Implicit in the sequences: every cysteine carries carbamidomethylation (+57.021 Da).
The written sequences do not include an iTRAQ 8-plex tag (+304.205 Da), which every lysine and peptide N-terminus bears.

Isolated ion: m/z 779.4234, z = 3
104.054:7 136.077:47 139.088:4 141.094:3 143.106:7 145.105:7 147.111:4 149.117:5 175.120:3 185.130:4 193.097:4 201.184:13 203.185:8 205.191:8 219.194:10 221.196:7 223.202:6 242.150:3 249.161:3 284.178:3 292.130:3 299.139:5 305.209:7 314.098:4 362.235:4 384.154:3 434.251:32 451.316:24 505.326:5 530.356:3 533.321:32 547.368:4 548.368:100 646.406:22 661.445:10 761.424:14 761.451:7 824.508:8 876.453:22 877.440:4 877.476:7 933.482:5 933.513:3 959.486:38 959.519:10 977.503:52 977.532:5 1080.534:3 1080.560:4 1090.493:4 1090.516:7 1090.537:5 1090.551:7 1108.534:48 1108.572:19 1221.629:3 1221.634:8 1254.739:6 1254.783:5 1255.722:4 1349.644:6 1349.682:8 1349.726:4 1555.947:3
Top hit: EVIDDTMLAGYYLPK, 99%
Mods: only the fixed ones
Error: -4.8 ppm
Explained intensity: 68%
Bonds covered: 13 of 14
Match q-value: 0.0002
Taxon: Felis catus
Stretches of unproven order: A9-G10
Fragment assignments: {"Imm-M": 104.054, "Imm-Y": 136.077, "tag ion": 305.209, "int(GYY)": 384.154, "b1": 434.251, "y1": 451.316, "a2": 505.326, "y2-H2O": 530.356, "b2": 533.321, "y2": 548.368, "b3": 646.406, "y3": 661.445, "b4": 761.424, "y4": 824.508, "b5": 876.453, "b6-H2O": 959.486, "b6": 977.503, "b7-H2O": 1090.537, "b7": 1108.534, "b8": 1221.634, "b10": 1349.682}

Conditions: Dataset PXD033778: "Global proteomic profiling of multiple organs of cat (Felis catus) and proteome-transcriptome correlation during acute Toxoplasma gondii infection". This one is from Felis catus. The peptides come from proteins digested with trypsin. For these measurements the instrument was TripleTOF 5600.